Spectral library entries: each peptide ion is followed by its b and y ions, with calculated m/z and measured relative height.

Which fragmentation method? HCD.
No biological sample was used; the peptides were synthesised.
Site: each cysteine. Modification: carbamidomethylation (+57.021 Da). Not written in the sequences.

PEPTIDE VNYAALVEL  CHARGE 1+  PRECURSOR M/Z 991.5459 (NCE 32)
214.12|686 = b2
261.14|71 = y2
360.21|69 = y3
377.18|759 = b3
448.22|456 = b4
519.26|999 = b5
632.34|961 = b6
731.41|191 = b7
860.45|34 = b8

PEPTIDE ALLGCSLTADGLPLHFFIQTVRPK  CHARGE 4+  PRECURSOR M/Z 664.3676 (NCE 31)
147.11|54 = y1
185.13|488 = b2
244.17|70 = y2
298.21|93 = b3
355.23|88 = b4
364.72|40 = y6++
400.27|40 = y3
424.91|25 = y10+++
494.96|142 = y12+++
499.34|52 = y4
515.26|41 = b5
600.38|155 = y5
602.30|67 = b6
613.68|22 = y16+++
636.86|187 = y10++
647.36|67 = y17+++
715.38|48 = b7
728.44|132 = y6
741.93|999 = y12++
767.41|33 = y20+++
786.42|43 = y21+++
816.43|120 = b8
824.11|54 = y22+++
826.99|329 = y14++
841.53|49 = y7
884.50|432 = y15++
920.02|414 = y16++
970.54|577 = y17++
988.59|84 = y8
1027.08|101 = y18++
1059.51|57 = b11
1070.60|174 = y19++
1135.66|92 = y9

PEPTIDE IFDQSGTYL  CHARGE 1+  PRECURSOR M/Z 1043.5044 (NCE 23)
261.16|92 = b2
376.19|66 = b3
504.25|201 = b4
540.27|137 = y5
591.28|276 = b5
648.30|143 = b6
668.33|122 = y6
749.35|456 = b7
783.35|231 = y7
912.41|999 = b8

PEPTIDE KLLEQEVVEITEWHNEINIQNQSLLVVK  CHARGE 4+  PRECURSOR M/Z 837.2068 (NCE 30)
147.11|287 = y1
173.13|14 = y3++
242.19|28 = b2
246.18|326 = y2
345.25|240 = y3
355.27|37 = b3
371.21|48 = b6++
420.74|77 = b7++
458.33|242 = y4
470.28|61 = b8++
484.31|54 = b4
514.81|51 = y9++
534.80|104 = b9++
571.42|110 = y5
591.34|47 = b10++
612.37|44 = b5
641.87|80 = b11++
658.45|438 = y6
660.00|30 = b16+++
741.41|242 = b6
773.41|75 = b19+++
786.51|202 = y7
840.48|421 = b7
867.96|92 = b14++
896.79|33 = b22+++
900.55|957 = y8
912.15|30 = y23+++
924.98|126 = b15++
939.55|273 = b8
989.50|708 = b16++
1028.61|436 = y9
1032.55|123 = y17++
1046.04|365 = b17++
1068.59|369 = b9
1103.06|999 = b18++
1141.69|75 = y10
1159.60|274 = b19++
1181.68|127 = b10
1223.63|70 = b20++
1255.74|69 = y11
1411.77|69 = b12
1597.85|38 = b13

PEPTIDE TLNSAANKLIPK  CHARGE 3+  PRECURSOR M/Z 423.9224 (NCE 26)
147.11|142 = y1
215.14|311 = b2
244.17|937 = y2
357.25|76 = y3
392.26|61 = y7++
427.78|126 = y8++
470.33|48 = y4
471.29|247 = y9++
528.31|999 = y10++
584.86|174 = y11++
712.47|70 = y6
783.51|134 = y7
854.55|89 = y8
913.51|26 = b9
941.58|44 = y9

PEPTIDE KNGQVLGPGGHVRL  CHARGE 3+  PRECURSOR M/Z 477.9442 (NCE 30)
132.10|494 = y1
262.67|64 = y4++
288.20|87 = y2
291.18|53 = y5++
368.22|999 = y7++
387.27|65 = y3
396.73|651 = y8++
397.73|144 = b8++
428.23|192 = b4
453.27|96 = y9++
523.28|41 = b11++
524.33|69 = y4
527.29|522 = b5
581.35|108 = y5
595.34|67 = y12++
638.37|342 = y6
640.38|103 = b6
652.37|144 = y13++
697.40|256 = b7
735.43|367 = y7
792.45|690 = y8
794.45|61 = b8
905.53|147 = y9

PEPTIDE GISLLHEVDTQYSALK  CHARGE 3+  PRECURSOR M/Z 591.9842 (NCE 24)
147.11|22 = y1
171.11|152 = b2
258.14|28 = b3
260.20|13 = y2
291.17|6 = y5++
331.23|11 = y3
355.20|6 = y6++
371.23|5 = b4
375.71|1 = b7++
405.72|17 = y7++
418.27|36 = y4
425.25|3 = b8++
463.23|3 = y8++
482.76|6 = b9++
484.31|2 = b5
512.77|2 = y9++
533.28|15 = b10++
581.33|109 = y5
597.31|6 = b11++
621.37|3 = b6
645.82|96 = y11++
678.84|3 = b12++
702.36|93 = y12++
709.39|38 = y6
750.41|18 = b7
758.90|61 = y13++
802.42|999 = y14++
810.44|42 = y7
849.48|14 = b8
925.46|55 = y8
964.51|22 = b9
1024.53|25 = y9
1065.56|7 = b10
1153.57|26 = y10
1193.62|3 = b11
1290.63|8 = y11
1403.72|1 = y12

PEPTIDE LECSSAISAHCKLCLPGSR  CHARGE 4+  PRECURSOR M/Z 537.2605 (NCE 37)
175.12|993 = y1
243.13|441 = b2
416.23|999 = y4
529.31|275 = y5
545.78|177 = y9++
614.31|575 = y10++
649.83|281 = y11++
689.34|402 = y6
693.34|768 = y12++
749.88|346 = y13++
785.40|370 = y14++
802.42|330 = y7
828.92|569 = y15++
872.44|373 = y16++
930.52|285 = y8
1090.55|539 = y9

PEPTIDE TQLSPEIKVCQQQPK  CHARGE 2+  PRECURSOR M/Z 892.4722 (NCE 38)
147.11|72 = y1
230.11|999 = b2
244.17|317 = y2
343.20|176 = b3
372.22|25 = y3
430.23|36 = b4
500.28|34 = y4
508.27|20 = y8++
564.81|27 = y9++
628.34|39 = y5
629.33|20 = y10++
677.86|77 = y11++
721.38|37 = y12++
769.41|14 = b7
788.37|193 = y6
887.44|169 = y7
996.57|17 = b9
1015.54|153 = y8
1128.62|64 = y9
1257.66|24 = y10
1354.71|194 = y11
1412.72|16 = b12
1441.75|55 = y12

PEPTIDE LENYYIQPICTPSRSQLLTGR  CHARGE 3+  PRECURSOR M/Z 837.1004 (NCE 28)
175.12|9 = y1
232.14|3 = y2
243.13|202 = b2
333.19|9 = y3
357.18|241 = b3
446.27|6 = y4
465.78|2 = y8++
520.24|102 = b4
557.82|36 = y10++
559.36|3 = y5
608.34|30 = y11++
683.30|92 = b5
688.36|48 = y12++
744.90|24 = y13++
774.45|6 = y7
793.43|999 = y14++
796.39|39 = b6
857.46|691 = y15++
914.00|649 = y16++
924.45|18 = b7
995.53|477 = y17++
1077.06|132 = y18++
1134.08|160 = y19++
1134.58|215 = b9
1139.58|5 = b19++
1198.60|22 = y20++

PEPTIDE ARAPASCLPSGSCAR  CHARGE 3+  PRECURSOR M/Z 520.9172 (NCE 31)
175.12|28 = y1
234.14|17 = b5++
246.16|8 = y2
277.66|21 = b6++
357.67|54 = b7++
367.67|407 = y7++
406.19|13 = y3
414.21|27 = b8++
424.21|15 = y8++
467.27|51 = b5
493.22|31 = y4
506.26|7 = b10++
550.24|131 = y5
554.30|60 = b6
631.78|5 = y12++
637.27|235 = y6
714.34|394 = b7
734.33|999 = y7
745.35|6 = y14++
827.42|188 = b8
847.41|22 = y8

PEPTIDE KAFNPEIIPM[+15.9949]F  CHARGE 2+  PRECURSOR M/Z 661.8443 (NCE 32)
166.09|67 = y1
313.12|201 = y2
400.72|19 = b7++
410.17|999 = y3
461.25|53 = b4
523.26|39 = y4
687.35|66 = b6
800.43|300 = b7
913.51|617 = b8
1010.57|12 = b9